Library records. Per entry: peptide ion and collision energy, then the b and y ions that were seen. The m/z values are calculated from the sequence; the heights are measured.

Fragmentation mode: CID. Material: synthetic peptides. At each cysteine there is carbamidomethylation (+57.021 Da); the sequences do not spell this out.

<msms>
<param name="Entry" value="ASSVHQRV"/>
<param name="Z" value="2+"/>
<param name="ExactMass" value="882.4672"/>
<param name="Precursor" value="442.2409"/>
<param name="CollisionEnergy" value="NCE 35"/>
<mz_array>159.076 246.108 270.156 274.187 319.690 345.177 363.206 383.701 402.246 406.722 482.236 539.305 610.294 638.373 725.405</mz_array>
<intensity_array>70 30 390 110 220 40 689 529 559 330 200 999 50 160 160</intensity_array>
<annotation>"b2+" "b3+" "y4++" "y2+" "y5++" "b4+" "y6++" "b7++" "y3+" "y7++" "b5+" "y4+" "b6+" "y5+" "y6+"</annotation>
</msms>

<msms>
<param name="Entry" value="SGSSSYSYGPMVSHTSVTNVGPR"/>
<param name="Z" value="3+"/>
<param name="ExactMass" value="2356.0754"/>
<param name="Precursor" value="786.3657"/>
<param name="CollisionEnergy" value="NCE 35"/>
<mz_array>406.157 534.283 569.220 577.799 627.333 643.352 656.252 741.380 742.421 764.822 769.891 819.316 829.453 851.422 857.872 876.337 894.939 930.500 976.470 1019.986 1063.502 1107.018 1154.591 1203.499</mz_array>
<intensity_array>30 40 60 60 30 40 30 230 50 60 839 40 30 569 50 30 999 30 689 340 220 30 20 20</intensity_array>
<annotation>"b5+" "y10++" "b6+" "y11++" "y12++" "y6+" "b7+" "y14++" "y7+" "b15++" "y15++" "b8+" "y8+" "y16++" "b17++" "b9+" "y17++" "y9+" "y18++" "y19++" "y20++" "y21++" "y11+" "b12+"</annotation>
</msms>

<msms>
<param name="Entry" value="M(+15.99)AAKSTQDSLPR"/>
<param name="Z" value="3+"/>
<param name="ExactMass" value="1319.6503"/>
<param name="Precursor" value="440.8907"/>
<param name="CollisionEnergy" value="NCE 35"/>
<mz_array>175.119 219.080 272.172 290.117 294.161 358.190 367.679 385.256 408.714 425.192 468.708 472.288 516.278 525.250 551.796 587.315 606.292</mz_array>
<intensity_array>74 148 407 37 37 111 259 222 74 333 74 407 222 37 814 999 111</intensity_array>
<annotation>"y1+" "b2+" "y2+" "b3+" "y5++" "y6++" "b7++" "y3+" "y7++" "b8++" "b9++" "y4+" "y9++" "b10++" "y10++" "y5+" "b6+"</annotation>
</msms>

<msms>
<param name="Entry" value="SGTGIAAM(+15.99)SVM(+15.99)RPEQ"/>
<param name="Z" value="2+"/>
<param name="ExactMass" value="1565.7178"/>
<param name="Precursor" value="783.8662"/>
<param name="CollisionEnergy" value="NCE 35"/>
<mz_array>303.130 373.172 416.214 487.251 529.273 540.744 558.288 576.263 597.784 632.805 646.310 661.316 676.308 705.324 710.832 711.839 740.350 775.377 792.356 862.409 891.424 1009.444 1038.459 1080.481 1151.518 1194.561 1264.602 1321.624 1420.656</mz_array>
<intensity_array>20 400 130 80 789 210 90 30 130 60 70 150 569 90 999 190 20 260 10 559 90 450 360 639 819 929 30 20 70</intensity_array>
<annotation>"b4+" "y3+" "b5+" "b6+" "y4+" "y9++" "b7+" "y10++" "b12++" "y11++" "b13++" "y12++" "y5+" "b8+" "b14++" "y13++" "y14++" "y6+" "b9+" "y7+" "b10+" "y8+" "b11+" "y9+" "y10+" "b12+" "y11+" "y12+" "b14+"</annotation>
</msms>

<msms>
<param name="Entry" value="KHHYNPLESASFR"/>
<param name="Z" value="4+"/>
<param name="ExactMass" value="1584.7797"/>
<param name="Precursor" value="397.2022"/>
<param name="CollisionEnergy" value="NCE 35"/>
<mz_array>205.113 284.148 297.493 322.187 340.667 369.517 409.219 422.207 445.735 480.257 486.569 510.257 510.759 553.773 566.283 567.289 589.291</mz_array>
<intensity_array>217 174 87 174 434 130 999 87 304 174 87 434 434 608 174 130 348</intensity_array>
<annotation>"y3++" "y5++" "b7+++" "y2+" "b5++" "b9+++" "y3+" "b11+++" "b7++" "y4+" "y12+++" "b8++" "y9++" "b9++" "b4+" "y5+" "b10++"</annotation>
</msms>

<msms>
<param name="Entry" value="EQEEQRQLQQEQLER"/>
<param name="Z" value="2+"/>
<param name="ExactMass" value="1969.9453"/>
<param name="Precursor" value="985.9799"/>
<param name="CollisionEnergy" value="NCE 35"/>
<mz_array>304.162 387.151 417.246 545.304 664.357 674.347 728.387 792.908 800.353 802.405 834.403 857.429 921.459 928.412 930.464 1041.496 1043.548 1169.555 1171.607 1297.613 1426.656 1554.714 1667.798 1796.841</mz_array>
<intensity_array>11 11 46 253 57 92 999 586 92 149 11 69 746 57 172 92 195 126 253 92 230 46 34 184</intensity_array>
<annotation>"y2+" "b3+" "y3+" "y4+" "y10++" "y5+" "y11++" "y12++" "b6+" "y6+" "b13++" "y13++" "y14++" "b7+" "y7+" "b8+" "y8+" "b9+" "y9+" "b10+" "b11+" "b12+" "b13+" "b14+"</annotation>
</msms>

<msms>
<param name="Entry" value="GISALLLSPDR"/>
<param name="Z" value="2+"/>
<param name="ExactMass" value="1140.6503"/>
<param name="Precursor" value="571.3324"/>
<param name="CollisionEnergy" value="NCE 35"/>
<mz_array>329.182 387.199 442.266 442.764 474.231 486.280 555.350 587.315 668.434 700.399 755.466 813.483 971.552</mz_array>
<intensity_array>20 440 110 20 999 30 300 330 739 190 310 50 30</intensity_array>
<annotation>"b4+" "y3+" "b5+" "y8++" "y4+" "y9++" "b6+" "y5+" "b7+" "y6+" "b8+" "y7+" "y9+"</annotation>
</msms>

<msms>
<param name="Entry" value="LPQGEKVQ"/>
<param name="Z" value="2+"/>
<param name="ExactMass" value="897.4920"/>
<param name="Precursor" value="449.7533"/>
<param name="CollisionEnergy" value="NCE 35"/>
<mz_array>147.076 211.144 246.145 339.203 344.685 374.240 376.719 393.211 396.224 503.282 525.267 560.304 653.362 688.362 752.430 785.415</mz_array>
<intensity_array>30 50 20 30 70 30 10 999 10 20 40 160 20 90 50 20</intensity_array>
<annotation>"y1+" "b2+" "y2+" "b3+" "y6++" "y3+" "b7++" "y7++" "b4+" "y4+" "b5+" "y5+" "b6+" "y6+" "b7+" "y7+"</annotation>
</msms>

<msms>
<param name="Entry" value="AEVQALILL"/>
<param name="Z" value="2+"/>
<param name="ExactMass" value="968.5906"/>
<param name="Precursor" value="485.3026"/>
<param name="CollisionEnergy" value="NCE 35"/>
<mz_array>245.186 358.270 428.214 471.354 499.251 542.391 612.335 725.419 838.503</mz_array>
<intensity_array>80 450 90 60 20 20 999 120 70</intensity_array>
<annotation>"y2+" "y3+" "b4+" "y4+" "b5+" "y5+" "b6+" "b7+" "b8+"</annotation>
</msms>

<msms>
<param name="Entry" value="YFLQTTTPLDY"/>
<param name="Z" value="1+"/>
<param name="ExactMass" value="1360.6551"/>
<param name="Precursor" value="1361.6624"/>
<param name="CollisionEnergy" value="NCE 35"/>
<mz_array>424.223 507.245 552.282 608.293 653.329 709.340 754.377 810.388 855.425 938.447 952.477 1051.531 1065.562 1180.589 1198.599</mz_array>
<intensity_array>34 448 86 431 258 310 121 258 913 207 34 190 190 999 121</intensity_array>
<annotation>"b3+" "y4+" "b4+" "y5+" "b5+" "y6+" "b6+" "y7+" "b7+" "y8+" "b8+" "y9+" "b9+" "b10+" "y10+"</annotation>
</msms>

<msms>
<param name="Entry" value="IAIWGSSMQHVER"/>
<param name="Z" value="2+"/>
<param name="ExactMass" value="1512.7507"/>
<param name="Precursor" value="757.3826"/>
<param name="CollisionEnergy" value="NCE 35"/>
<mz_array>298.213 304.162 400.198 403.230 484.292 487.230 515.740 540.289 541.313 608.780 628.345 665.322 668.347 670.327 700.841 715.377 799.388 846.418 886.420 973.452 974.476 1030.474 1111.535 1210.604 1216.553 1329.637 1339.646</mz_array>
<intensity_array>60 70 10 70 100 30 80 250 110 969 30 599 240 20 200 30 170 40 250 340 150 999 100 130 400 40 90</intensity_array>
<annotation>"b3+" "y2+" "y6++" "y3+" "b4+" "y8++" "y9++" "y4+" "b5+" "y10++" "b6+" "y11++" "y5+" "b12++" "y12++" "b7+" "y6+" "b8+" "y7+" "y8+" "b9+" "y9+" "b10+" "b11+" "y10+" "y11+" "b12+"</annotation>
</msms>

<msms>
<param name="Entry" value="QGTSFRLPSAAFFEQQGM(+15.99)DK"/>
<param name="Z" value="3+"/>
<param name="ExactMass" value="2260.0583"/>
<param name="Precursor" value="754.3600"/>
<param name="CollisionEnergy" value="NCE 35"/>
<mz_array>262.140 395.714 409.175 426.182 444.240 466.197 487.756 499.716 523.275 558.793 573.250 594.255 608.769 632.328 644.287 677.337 705.862 722.314 736.330 770.383 790.421 792.872 834.412 851.356 870.922 898.442 926.952 944.457 974.505 987.973 998.425 1000.470 1038.496 1045.542 1057.984 1116.580 1145.493 1216.530 1263.648 1287.567</mz_array>
<intensity_array>128 21 149 21 42 829 42 383 85 531 468 531 85 808 106 42 574 872 383 276 85 106 489 850 106 617 85 106 42 255 999 553 340 106 361 234 383 85 106 21</intensity_array>
<annotation>"y2+" "b7++" "y3+" "y7++" "b8++" "y4+" "b9++" "y8++" "b10++" "b11++" "y9++" "y5+" "y10++" "b12++" "y11++" "b6+" "b13++" "y6+" "y13++" "b14++" "b7+" "y14++" "b15++" "y7+" "y15++" "b16++" "b17++" "y16++" "b9+" "y17++" "y8+" "b18++" "y18++" "b10+" "b19++" "b11+" "y9+" "y10+" "b12+" "y11+"</annotation>
</msms>